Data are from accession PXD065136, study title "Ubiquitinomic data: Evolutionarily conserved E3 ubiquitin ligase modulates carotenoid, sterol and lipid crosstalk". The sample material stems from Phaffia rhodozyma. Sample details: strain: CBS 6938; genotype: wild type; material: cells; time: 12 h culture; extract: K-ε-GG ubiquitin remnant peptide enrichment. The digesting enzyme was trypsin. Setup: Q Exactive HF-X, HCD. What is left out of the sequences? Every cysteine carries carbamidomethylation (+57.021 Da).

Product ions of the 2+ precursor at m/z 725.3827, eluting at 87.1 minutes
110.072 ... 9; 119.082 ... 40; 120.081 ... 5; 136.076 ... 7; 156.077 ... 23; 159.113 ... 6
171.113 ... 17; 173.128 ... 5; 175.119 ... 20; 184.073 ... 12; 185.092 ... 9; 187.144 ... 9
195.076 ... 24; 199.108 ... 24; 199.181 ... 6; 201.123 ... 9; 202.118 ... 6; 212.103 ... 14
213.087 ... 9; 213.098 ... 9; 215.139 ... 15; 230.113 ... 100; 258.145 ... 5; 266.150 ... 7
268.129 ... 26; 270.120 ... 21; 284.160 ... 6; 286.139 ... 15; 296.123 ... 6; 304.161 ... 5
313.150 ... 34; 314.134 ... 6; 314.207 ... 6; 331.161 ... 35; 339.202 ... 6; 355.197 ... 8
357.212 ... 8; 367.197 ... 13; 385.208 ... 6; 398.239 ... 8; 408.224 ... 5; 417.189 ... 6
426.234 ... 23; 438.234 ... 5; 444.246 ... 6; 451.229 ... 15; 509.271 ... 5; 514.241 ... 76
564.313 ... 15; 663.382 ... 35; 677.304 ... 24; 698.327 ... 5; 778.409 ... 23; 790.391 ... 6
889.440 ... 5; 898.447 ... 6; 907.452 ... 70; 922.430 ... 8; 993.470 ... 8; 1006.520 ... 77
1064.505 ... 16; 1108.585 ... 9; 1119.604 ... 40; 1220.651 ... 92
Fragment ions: 175.119 y1 +R, 304.161 y2 +E, 451.229 y3 +F, 564.313 y4 +L, 663.382 y5 +V, 778.409 y6 +D, 907.452 y7 +E, 1006.520 y8 +V, 1119.604 y9 +L, 1220.651 y10 +T, 230.113 b2 +TQ, 331.161 b3 +T, 444.246 b4 +L, 889.440 y7-H2O, 212.103 b2-H2O, 213.087 b2-NH3, 313.150 b3-H2O, 314.134 b3-NH3, 426.234 b4-H2O, 202.118 a2, 187.144 internal-TL-CO, 215.139 internal-TL, 314.207 internal-TLV, 120.081 imm F
First choice: TQTLVEDVLFER
Estimated confidence: very strong, 99%
Competing matches: -
PTMs: none
Elemental formula: C64H104N16O22
Theoretical neutral mass: 1448.7511 Da
Precursor mass error: -0.2 ppm
Protein's organism: Phaffia rhodozyma
Observed mass: 1448.751 Da
Stretches of unproven order: T1-Q2